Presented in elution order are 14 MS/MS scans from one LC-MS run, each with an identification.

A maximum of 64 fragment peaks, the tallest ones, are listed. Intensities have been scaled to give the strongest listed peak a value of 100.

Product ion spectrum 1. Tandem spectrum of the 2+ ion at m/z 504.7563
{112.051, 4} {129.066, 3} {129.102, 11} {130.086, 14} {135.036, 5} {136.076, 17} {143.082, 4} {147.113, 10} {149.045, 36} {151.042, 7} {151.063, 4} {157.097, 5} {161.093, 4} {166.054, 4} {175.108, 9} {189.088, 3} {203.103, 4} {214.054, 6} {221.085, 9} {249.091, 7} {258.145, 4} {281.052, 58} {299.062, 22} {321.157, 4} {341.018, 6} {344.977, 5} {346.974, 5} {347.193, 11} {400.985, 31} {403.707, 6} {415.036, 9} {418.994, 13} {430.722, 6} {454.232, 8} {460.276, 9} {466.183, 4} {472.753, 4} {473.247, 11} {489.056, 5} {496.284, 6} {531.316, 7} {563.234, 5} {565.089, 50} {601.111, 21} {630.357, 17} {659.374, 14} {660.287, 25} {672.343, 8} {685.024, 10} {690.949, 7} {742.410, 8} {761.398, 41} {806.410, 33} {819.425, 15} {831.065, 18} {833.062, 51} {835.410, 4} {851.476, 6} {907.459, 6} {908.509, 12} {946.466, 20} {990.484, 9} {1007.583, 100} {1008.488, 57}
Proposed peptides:
* TTM(ox)QALAEK (90%)
Modified residues: oxidation on M3 | Chemical formula: C41H73N11O16S | Share of listed intensity explained: 16% | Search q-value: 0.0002 | Taxon: Homo sapiens | Precursor neutral mass: 1007.498 Da
Peaks accounted for: 806.410 -> y7, 659.374 -> y6, 130.086 -> y1-NH3, 129.102 -> y1-H2O, 347.193 -> y3, 147.113 -> y1, 460.276 -> y4, 175.108 -> a2, 742.410 -> y7-CH4SO, 454.232 -> y8++, 531.316 -> y5, 403.707 -> y7++, 907.459 -> y8, 258.145 -> y2-H2O, 203.103 -> b2

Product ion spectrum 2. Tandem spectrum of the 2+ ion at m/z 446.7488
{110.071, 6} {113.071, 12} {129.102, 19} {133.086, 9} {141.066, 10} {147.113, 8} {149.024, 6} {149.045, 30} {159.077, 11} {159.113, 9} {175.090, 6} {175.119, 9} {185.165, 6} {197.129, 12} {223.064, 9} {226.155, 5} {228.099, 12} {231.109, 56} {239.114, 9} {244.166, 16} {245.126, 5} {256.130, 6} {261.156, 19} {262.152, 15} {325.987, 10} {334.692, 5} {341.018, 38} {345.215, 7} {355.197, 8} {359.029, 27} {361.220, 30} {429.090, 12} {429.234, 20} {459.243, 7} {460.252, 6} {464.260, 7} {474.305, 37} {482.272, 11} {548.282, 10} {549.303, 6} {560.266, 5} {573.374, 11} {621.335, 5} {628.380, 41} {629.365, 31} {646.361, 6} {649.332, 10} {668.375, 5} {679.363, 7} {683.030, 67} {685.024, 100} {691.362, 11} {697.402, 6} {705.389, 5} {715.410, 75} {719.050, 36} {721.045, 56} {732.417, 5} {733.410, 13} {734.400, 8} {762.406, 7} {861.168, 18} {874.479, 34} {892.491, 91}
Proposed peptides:
* (pyro)-QLSVHTPK (90%)
Modified residues: cyclisation to pyroglutamate on the N-terminus | Chemical formula: C40H65N11O12 | Share of listed intensity explained: 18% | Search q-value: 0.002 | Taxon: Homo sapiens | Precursor neutral mass: 891.483 Da
Peaks accounted for: 892.491 -> p, 129.102 -> y1-H2O, 244.166 -> y2, 197.129 -> a2, 482.272 -> y4, 548.282 -> b5, 649.332 -> b6, 147.113 -> y1, 345.215 -> y3, 464.260 -> y4-H2O, 110.071 -> imm. H, 226.155 -> y2-H2O, 668.375 -> y6, 334.692 -> y6++, 621.335 -> a6

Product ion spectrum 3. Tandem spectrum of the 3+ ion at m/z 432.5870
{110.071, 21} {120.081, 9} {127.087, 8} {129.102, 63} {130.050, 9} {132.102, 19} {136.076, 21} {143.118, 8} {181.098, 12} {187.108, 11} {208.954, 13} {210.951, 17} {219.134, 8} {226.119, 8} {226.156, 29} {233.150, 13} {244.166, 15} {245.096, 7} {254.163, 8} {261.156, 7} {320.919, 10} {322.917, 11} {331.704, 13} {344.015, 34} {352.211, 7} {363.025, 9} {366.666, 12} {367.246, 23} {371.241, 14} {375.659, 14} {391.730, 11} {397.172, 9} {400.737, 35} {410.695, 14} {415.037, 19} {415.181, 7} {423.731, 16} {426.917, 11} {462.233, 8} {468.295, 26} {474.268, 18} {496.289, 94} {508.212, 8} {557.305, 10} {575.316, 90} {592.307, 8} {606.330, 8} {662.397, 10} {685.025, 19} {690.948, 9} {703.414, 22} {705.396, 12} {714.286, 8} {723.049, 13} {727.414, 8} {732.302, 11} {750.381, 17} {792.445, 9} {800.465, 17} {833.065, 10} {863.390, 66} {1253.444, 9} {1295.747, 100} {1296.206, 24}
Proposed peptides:
* RPLEPKTGREL (99%)
Modified residues: none | Chemical formula: C56H98N18O17 | Share of listed intensity explained: 40% | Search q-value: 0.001 | Taxon: Homo sapiens | Precursor neutral mass: 1294.739 Da
Peaks accounted for: 1295.747 -> p, 496.289 -> b4, 575.316 -> y5, 400.737 -> y7++, 468.295 -> a4, 367.246 -> b3, 703.414 -> y6, 132.102 -> y1, 474.268 -> y4, 800.465 -> y7, 391.730 -> y7-H2O++, 557.305 -> y5-H2O, 254.163 -> b2, 352.211 -> y6++

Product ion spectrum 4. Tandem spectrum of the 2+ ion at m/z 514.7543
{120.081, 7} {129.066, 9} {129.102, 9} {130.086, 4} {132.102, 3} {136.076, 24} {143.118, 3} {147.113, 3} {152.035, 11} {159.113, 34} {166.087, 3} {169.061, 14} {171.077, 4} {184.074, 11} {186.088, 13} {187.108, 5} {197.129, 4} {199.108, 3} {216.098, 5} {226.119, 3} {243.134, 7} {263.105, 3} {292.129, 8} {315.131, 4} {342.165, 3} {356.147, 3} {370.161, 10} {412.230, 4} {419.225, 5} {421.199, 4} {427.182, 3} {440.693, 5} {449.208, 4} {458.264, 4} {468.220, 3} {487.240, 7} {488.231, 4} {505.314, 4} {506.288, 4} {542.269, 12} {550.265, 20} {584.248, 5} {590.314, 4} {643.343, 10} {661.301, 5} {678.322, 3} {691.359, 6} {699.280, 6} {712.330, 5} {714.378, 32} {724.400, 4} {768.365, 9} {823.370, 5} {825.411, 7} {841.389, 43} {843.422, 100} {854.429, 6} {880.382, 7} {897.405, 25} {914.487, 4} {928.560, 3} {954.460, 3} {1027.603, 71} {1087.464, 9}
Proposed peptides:
* GQEARPEEI (99%)
Modified residues: none | Chemical formula: C42H69N13O17 | Share of listed intensity explained: 40% | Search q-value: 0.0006 | Taxon: Homo sapiens | Precursor neutral mass: 1027.494 Da
Peaks accounted for: 843.422 -> y7, 714.378 -> y6, 897.405 -> b8, 169.061 -> b2-NH3, 186.088 -> b2, 542.269 -> b5, 643.343 -> y5, 768.365 -> b7, 487.240 -> y4, 825.411 -> y7-H2O, 243.134 -> y2-H2O, 880.382 -> b8-NH3, 440.693 -> b8-NH3++, 315.131 -> b3, 449.208 -> b8++, 356.147 -> PEE internal, 132.102 -> y1, 954.460 -> y8-NH3

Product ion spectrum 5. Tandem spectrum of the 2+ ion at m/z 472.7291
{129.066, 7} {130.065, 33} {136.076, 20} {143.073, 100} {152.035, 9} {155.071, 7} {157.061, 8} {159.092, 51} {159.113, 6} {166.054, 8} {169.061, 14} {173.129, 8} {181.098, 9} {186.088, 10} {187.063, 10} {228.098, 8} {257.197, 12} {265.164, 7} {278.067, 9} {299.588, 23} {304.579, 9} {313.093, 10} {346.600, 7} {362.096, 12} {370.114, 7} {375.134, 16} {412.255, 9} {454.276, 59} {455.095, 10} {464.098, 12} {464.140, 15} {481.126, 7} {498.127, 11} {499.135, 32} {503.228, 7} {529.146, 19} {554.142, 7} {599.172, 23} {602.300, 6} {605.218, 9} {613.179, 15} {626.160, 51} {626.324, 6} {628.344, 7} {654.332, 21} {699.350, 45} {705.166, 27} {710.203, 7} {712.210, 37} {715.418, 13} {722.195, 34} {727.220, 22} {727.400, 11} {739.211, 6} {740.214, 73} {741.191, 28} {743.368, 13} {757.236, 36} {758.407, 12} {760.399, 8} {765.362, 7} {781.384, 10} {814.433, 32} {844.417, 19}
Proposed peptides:
* SSAPVSLHM(ox) (90%)
Modified residues: oxidation on M9 | Chemical formula: C39H65N11O14S | Share of listed intensity explained: 7% | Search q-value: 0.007 | Taxon: Homo sapiens | Precursor neutral mass: 943.444 Da
Peaks accounted for: 699.350 -> y6, 157.061 -> b2-H2O, 166.054 -> y1, 228.098 -> b3-H2O, 503.228 -> y4, 602.300 -> y5

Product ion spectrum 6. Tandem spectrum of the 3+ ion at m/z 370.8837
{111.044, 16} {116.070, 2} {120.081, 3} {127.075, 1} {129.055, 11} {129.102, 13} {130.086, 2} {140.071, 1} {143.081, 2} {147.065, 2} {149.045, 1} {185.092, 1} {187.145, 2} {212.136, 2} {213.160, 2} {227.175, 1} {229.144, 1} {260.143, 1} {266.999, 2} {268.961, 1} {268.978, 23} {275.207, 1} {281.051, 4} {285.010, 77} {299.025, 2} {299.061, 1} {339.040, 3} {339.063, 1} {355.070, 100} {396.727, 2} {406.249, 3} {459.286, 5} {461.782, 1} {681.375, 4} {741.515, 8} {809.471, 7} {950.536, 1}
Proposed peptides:
* STIKFQMKK (90%)
Modified residues: none | Chemical formula: C50H87N13O13S | Share of listed intensity explained: 12% | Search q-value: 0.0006 | Taxon: Homo sapiens | Precursor neutral mass: 1109.629 Da
Peaks accounted for: 129.102 -> y1-H2O, 809.471 -> y6, 681.375 -> y5, 120.081 -> imm. F, 406.249 -> y3, 396.727 -> y6-NH3++, 130.086 -> y1-NH3, 461.782 -> y7++, 275.207 -> y2

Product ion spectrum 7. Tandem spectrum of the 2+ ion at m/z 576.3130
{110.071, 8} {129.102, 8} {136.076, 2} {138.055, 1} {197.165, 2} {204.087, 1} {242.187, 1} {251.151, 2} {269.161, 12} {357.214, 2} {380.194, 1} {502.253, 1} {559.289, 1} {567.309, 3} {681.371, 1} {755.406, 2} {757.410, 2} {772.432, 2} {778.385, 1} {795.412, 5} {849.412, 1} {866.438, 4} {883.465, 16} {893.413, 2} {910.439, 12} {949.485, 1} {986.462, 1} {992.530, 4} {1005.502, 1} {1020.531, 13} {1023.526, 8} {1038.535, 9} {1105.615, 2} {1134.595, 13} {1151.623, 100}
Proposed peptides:
* KLDNGNLQHL (99%)
Modified residues: none | Chemical formula: C49H82N16O16 | Share of listed intensity explained: 81% | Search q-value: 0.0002 | Taxon: Homo sapiens | Precursor neutral mass: 1150.611 Da
Peaks accounted for: 1151.623 -> p, 883.465 -> b8, 1020.531 -> b9, 269.161 -> y2, 910.439 -> y8, 110.071 -> imm. H, 1023.526 -> y9, 795.412 -> y7, 992.530 -> a9, 866.438 -> b8-NH3, 567.309 -> p-H2O++, 893.413 -> y8-NH3, 251.151 -> y2-H2O, 357.214 -> b3, 755.406 -> b7, 681.371 -> y6, 242.187 -> b2, 502.253 -> b9-NH3++, 778.385 -> y7-NH3, 380.194 -> y3-NH3

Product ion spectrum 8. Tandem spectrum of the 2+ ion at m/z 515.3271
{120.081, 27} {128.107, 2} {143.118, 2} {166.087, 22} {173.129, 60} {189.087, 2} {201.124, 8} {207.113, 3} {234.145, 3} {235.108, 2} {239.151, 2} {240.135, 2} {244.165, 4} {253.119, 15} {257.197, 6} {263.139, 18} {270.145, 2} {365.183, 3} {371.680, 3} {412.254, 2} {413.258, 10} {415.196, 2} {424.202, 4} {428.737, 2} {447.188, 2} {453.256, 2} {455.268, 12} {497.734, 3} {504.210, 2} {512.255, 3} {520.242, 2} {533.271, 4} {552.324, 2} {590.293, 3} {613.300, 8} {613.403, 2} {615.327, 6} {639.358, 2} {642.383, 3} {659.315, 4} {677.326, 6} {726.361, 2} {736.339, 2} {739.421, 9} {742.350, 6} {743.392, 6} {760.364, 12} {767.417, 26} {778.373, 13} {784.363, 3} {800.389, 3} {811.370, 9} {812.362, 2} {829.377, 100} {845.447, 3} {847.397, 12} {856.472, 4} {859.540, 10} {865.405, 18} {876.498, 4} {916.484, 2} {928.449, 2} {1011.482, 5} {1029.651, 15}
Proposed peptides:
* AVFVKQLPK (90%)
Modified residues: none | Chemical formula: C50H84N12O11 | Share of listed intensity explained: 11% | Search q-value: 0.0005 | Taxon: Homo sapiens | Precursor neutral mass: 1028.640 Da
Peaks accounted for: 120.081 -> imm. F, 1029.651 -> p, 859.540 -> y7, 244.165 -> y2, 613.403 -> y5, 143.118 -> a2
Further peaks fit a co-eluting peptide: TVSETFMSK (2+, m/z 515.25): 201.124 -> b2, 234.145 -> y2, 365.183 -> y3, 512.255 -> y4, 613.300 -> y5, 829.377 -> y7, 928.449 -> y8

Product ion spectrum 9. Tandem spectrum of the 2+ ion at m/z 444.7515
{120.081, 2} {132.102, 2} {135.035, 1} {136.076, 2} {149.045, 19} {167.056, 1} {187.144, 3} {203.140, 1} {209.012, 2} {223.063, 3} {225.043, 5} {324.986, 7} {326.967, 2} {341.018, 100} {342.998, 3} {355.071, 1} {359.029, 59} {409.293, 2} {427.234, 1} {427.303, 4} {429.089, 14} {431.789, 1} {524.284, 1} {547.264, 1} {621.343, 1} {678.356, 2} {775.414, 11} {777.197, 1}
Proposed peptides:
* LPGPPHSAL (90%)
Modified residues: none | Chemical formula: C41H65N11O11 | Share of listed intensity explained: 7% | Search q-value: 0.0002 | Taxon: Homo sapiens | Precursor neutral mass: 887.488 Da
Peaks accounted for: 775.414 -> y8, 678.356 -> y7, 132.102 -> y1, 427.234 -> y4, 203.140 -> y2, 524.284 -> y5, 621.343 -> y6

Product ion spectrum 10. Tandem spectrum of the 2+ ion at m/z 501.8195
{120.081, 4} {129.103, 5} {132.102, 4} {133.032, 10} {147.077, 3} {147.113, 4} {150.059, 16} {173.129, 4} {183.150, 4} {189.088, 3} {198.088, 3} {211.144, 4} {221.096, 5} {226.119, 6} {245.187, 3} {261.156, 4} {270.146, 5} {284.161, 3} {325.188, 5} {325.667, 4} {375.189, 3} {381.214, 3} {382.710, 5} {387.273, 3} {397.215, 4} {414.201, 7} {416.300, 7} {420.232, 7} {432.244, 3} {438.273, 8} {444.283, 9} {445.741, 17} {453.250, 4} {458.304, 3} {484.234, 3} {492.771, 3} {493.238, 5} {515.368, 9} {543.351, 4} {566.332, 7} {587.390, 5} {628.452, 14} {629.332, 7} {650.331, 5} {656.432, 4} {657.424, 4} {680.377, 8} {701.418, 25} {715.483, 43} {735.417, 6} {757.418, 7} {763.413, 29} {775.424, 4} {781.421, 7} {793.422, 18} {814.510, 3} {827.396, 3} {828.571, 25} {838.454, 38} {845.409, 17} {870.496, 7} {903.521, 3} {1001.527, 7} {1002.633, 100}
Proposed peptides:
* SSLSLVLRK (99%)
Modified residues: none | Chemical formula: C44H83N13O13 | Share of listed intensity explained: 37% | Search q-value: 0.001 | Taxon: Homo sapiens | Precursor neutral mass: 1001.624 Da
Peaks accounted for: 1002.633 -> p, 715.483 -> y6, 828.571 -> y7, 628.452 -> y5, 515.368 -> y4, 416.300 -> y3, 129.103 -> y1-H2O, 270.146 -> b3-H2O, 147.113 -> y1, 458.304 -> y8++, 375.189 -> b4, 147.077 -> a2

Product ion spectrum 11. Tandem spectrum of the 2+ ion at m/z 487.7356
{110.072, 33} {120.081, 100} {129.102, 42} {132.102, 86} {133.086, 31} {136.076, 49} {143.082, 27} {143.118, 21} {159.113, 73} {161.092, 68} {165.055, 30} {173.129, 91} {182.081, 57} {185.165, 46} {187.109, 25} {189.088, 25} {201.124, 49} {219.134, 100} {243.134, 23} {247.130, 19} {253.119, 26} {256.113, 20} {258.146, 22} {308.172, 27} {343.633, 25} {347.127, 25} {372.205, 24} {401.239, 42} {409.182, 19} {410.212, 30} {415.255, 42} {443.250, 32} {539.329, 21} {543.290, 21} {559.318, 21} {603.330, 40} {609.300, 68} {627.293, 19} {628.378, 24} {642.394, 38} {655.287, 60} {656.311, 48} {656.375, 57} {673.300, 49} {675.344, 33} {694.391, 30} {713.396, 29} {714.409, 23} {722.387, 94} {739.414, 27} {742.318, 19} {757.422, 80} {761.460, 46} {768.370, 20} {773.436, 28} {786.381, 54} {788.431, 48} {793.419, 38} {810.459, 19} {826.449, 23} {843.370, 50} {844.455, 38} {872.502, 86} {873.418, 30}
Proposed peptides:
* TSIGHMTDL (99%)
Modified residues: none | Chemical formula: C40H67N11O15S | Share of listed intensity explained: 20% | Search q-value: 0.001 | Taxon: Homo sapiens | Precursor neutral mass: 973.457 Da
Peaks accounted for: 132.102 -> y1, 161.092 -> a2, 655.287 -> y6-H2O, 786.381 -> y7, 843.370 -> b8, 673.300 -> y6, 110.072 -> imm. H, 873.418 -> y8, 189.088 -> b2, 768.370 -> y7-H2O, 627.293 -> b6, 247.130 -> y2

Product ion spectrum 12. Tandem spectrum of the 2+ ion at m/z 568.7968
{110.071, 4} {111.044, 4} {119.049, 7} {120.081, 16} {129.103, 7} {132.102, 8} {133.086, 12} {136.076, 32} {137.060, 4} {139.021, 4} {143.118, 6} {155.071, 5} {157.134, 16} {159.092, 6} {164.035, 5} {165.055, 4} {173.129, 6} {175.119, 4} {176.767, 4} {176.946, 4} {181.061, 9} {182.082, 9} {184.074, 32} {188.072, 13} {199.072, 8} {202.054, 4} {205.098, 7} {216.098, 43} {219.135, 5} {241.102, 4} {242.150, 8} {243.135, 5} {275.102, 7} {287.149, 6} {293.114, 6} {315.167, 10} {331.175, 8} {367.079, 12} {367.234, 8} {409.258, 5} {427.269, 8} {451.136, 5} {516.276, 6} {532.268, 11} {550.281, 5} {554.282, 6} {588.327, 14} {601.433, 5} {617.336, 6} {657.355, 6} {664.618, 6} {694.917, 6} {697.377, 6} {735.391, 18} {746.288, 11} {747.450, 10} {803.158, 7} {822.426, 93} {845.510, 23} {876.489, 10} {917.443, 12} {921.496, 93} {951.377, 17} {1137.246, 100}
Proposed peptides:
* SQVSFWLNR (99%)
Modified residues: none | Chemical formula: C52H77N15O14 | Share of listed intensity explained: 36% | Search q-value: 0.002 | Precursor neutral mass: 1135.579 Da
Peaks accounted for: 822.426 -> y6, 921.496 -> y7, 216.098 -> b2, 735.391 -> y5, 120.081 -> imm. F, 588.327 -> y4, 315.167 -> b3, 199.072 -> b2-NH3, 159.092 -> imm. W, 516.276 -> y8-H2O++, 175.119 -> y1

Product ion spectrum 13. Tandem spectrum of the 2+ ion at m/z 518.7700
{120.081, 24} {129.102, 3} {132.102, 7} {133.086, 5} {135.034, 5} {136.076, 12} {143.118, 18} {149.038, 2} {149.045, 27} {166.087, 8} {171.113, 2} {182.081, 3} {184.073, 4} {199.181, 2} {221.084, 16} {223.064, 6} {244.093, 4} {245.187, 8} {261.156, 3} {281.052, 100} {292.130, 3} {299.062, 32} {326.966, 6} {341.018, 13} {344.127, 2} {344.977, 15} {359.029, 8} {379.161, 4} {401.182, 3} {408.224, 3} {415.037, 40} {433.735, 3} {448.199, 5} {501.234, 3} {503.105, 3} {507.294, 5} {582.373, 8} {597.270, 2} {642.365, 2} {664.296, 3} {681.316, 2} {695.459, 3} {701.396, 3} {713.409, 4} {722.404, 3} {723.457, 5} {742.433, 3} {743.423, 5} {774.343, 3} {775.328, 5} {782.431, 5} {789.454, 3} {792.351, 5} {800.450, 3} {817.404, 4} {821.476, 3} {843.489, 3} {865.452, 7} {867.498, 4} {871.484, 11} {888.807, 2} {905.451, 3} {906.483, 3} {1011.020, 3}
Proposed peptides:
* GIDQSYQLL (90%)
Modified residues: none | Chemical formula: C46H73N11O16 | Share of listed intensity explained: 13% | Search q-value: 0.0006 | Taxon: Homo sapiens | Precursor neutral mass: 1035.525 Da
Peaks accounted for: 143.118 -> a2, 136.076 -> imm. Y, 245.187 -> y2, 132.102 -> y1, 775.328 -> b7-NH3, 792.351 -> b7, 664.296 -> b6, 501.234 -> b5, 774.343 -> b7-H2O, 171.113 -> b2

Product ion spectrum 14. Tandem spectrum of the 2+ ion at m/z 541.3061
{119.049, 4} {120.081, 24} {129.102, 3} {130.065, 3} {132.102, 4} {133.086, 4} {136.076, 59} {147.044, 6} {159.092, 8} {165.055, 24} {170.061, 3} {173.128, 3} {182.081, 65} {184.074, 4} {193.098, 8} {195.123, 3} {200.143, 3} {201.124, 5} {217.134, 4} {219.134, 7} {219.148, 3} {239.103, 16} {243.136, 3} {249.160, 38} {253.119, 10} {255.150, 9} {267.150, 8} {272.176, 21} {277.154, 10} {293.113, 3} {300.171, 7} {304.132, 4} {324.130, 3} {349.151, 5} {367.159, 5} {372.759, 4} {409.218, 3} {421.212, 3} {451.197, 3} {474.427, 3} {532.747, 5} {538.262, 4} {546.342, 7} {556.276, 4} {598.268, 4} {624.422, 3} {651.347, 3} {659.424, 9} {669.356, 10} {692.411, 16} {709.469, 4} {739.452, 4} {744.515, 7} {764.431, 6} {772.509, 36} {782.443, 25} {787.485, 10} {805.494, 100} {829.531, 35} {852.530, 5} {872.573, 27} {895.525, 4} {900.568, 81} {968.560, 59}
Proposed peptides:
* WLLIEGHTI (90%)
Modified residues: none | Chemical formula: C52H80N12O13 | Share of listed intensity explained: 11% | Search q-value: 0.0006 | Taxon: Homo sapiens | Precursor neutral mass: 1080.598 Da
Peaks accounted for: 782.443 -> y7, 272.176 -> a2, 669.356 -> y6, 159.092 -> imm. W, 300.171 -> b2, 764.431 -> y7-H2O, 895.525 -> y8, 538.262 -> y5-H2O, 556.276 -> y5, 132.102 -> y1, 651.347 -> y6-H2O, 409.218 -> y4-H2O

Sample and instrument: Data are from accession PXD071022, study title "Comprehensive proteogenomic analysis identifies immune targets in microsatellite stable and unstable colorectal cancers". This one is from Homo sapiens. Experimental condition: material: primary tumor tissue (colon); clinical group: gastrointestinal stromal tumor; extract: HLA class I peptides (W6/32 immunoprecipitation). Prep note: protease digestion skipped. Tandem mass spectra were obtained on Orbitrap Ascend.